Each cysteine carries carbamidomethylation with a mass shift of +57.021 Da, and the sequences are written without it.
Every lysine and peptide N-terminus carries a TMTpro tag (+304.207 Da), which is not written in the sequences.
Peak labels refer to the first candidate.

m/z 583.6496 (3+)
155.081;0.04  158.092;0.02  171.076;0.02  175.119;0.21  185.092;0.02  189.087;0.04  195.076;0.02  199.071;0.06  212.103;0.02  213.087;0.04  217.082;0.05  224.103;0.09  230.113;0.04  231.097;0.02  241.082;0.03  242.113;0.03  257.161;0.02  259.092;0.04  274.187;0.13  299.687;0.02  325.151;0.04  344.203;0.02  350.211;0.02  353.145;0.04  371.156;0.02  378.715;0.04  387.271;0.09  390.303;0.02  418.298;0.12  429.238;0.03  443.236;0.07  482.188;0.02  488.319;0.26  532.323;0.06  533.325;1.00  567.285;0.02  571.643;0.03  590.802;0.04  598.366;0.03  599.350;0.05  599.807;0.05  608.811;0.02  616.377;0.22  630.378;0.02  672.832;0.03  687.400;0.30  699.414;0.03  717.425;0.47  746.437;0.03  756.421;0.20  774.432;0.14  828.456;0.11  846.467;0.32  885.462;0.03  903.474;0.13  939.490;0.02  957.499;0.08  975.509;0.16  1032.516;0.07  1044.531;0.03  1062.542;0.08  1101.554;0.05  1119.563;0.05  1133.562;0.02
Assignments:
175.119,y1 +R
274.187,y2 +V
387.271,y3 +L
488.319,y4 +T
616.377,y5 +Q
717.425,y6 +T
846.467,y7 +E
975.509,y8 +E
1062.542,y9 +S
1119.563,y10 +G
608.811,y11^2+ +P
418.298,b1 +L
533.325,b2 +D
630.378,b3 +P
687.400,b4 +G
774.432,b5 +S
903.474,b6 +E
1032.516,b7 +E
1133.562,b8 +T
158.092,y1-17
257.161,y2-17
598.366,y5-18
599.350,y5-17
299.687,y5-18^2+
699.414,y6-18
350.211,y6-18^2+
828.456,y7-18
957.499,y8-18
1044.531,y9-18
1101.554,y10-18
599.807,y11-18^2+
756.421,b5-18
885.462,b6-18
390.303,a1
746.437,a5
155.081,internal PG
185.092,internal DP-28
189.087,internal SE-28
199.071,internal SE-18
212.103,internal TQ-18
213.087,internal DP
217.082,internal SE
224.103,internal PGS-18
230.113,internal TQ
231.097,internal ET
241.082,internal EE-18
242.113,internal PGS
259.092,internal EE
371.156,internal PGSE
Candidate sequences:
  LDPGSEETQTLVR [99%]
PTMs: only the fixed ones
Theoretical neutral mass: 1747.9277 Da
Explained intensity: 91%
Bond coverage: 12 of 12
Protein's organism: Mus musculus
Measured neutral mass: 1747.927 Da

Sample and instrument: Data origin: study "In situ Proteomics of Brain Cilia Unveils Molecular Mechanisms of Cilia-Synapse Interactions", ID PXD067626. Sample from Mus musculus. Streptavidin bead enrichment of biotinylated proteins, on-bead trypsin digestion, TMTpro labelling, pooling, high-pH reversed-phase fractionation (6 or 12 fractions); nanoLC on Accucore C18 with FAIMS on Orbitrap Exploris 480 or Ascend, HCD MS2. Experimental condition: extract: streptavidin-enriched biotinylated proteins; fraction: fraction 2. Digest: trypsin. Ion dissociation was performed by HCD.